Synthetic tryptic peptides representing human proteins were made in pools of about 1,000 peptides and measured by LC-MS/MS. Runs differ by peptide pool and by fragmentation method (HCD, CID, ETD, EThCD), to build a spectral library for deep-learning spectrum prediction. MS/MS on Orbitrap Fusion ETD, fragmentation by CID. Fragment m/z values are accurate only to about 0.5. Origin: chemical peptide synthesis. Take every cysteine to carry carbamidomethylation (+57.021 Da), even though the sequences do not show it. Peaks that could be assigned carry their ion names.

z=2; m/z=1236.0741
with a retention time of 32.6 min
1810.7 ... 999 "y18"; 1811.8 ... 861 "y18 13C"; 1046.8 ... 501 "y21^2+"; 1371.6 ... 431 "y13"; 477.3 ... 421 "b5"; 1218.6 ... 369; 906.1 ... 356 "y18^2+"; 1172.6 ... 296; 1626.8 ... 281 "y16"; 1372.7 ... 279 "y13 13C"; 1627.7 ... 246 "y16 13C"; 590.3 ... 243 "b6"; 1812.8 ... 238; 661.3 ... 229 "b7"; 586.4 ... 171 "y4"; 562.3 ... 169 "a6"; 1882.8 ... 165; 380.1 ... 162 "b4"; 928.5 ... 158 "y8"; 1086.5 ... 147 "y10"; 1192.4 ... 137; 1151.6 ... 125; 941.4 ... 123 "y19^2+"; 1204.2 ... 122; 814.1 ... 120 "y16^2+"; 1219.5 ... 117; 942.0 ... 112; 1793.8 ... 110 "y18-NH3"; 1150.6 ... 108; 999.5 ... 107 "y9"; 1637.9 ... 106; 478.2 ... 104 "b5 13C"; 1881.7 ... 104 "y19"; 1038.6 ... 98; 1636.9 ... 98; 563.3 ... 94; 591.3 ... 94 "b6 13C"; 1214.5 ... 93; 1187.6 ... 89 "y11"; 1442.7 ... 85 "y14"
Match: [Gln->pyro-Glu]-QGPNPLAPSPSAPSTSAGLGDCNHR (almost certain)
Mods: cyclisation to pyroglutamate on the N-terminus; Formula: C102H159N33O37S; Precursor error: +1.7 ppm; Share of listed intensity explained: 74%; Bond coverage: 12 of 24; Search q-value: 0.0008; Precursor neutral mass: 2470.134 Da